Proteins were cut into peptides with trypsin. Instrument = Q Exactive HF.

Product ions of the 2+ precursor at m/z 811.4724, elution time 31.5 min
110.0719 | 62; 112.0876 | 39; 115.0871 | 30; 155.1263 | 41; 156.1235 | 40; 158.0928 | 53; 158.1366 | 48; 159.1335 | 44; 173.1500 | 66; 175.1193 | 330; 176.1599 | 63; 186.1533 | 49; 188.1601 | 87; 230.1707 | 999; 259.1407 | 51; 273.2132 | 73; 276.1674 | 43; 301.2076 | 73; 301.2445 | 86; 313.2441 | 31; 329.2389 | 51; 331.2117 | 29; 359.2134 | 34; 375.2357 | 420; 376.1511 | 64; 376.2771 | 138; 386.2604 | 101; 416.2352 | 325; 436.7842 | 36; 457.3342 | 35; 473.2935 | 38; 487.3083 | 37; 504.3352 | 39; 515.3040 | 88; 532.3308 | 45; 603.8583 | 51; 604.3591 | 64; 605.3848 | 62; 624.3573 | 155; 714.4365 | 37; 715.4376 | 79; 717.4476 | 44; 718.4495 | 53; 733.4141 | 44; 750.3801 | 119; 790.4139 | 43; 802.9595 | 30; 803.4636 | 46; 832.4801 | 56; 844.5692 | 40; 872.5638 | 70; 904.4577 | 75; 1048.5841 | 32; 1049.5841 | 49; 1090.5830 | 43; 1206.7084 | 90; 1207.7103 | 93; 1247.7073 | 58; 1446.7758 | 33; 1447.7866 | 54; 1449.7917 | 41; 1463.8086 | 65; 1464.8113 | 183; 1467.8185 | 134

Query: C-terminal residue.
Arginine, written R.

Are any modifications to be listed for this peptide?
Yes. Modification(s): a TMT 6/10/11-plex tag on the N-terminus and a TMT 6/10/11-plex tag on K4.

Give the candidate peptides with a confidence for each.
[+229.1629]-ADVK[+229.1629]PYDVTR (0.99)

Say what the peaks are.
230.1707	whole tag
375.2357	y3
175.1193	y1
416.2352	b2
624.3573	b7^2
750.3801	y6
1207.7103	y8 M+1
1206.7084	y8
515.3040	b3
301.2076	b1
273.2132	a1
872.5638	b4
376.1511	internal PYD
604.3591	y8^2 M+1
1247.7073	b7
158.0928	y1-NH3
603.8583	y8^2
259.1407	y2-NH3
803.4636	parent-NH3^2 M+1
733.4141	internal K[+229.1629]PYD
717.4476	internal VK[+229.1629]PY
276.1674	y2
844.5692	a4
112.0876	immonium R-NH3
487.3083	a3
802.9595	parent-NH3^2

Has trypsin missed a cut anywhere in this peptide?
Zero.

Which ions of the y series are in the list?
y1, y2, y3, y6 and y8.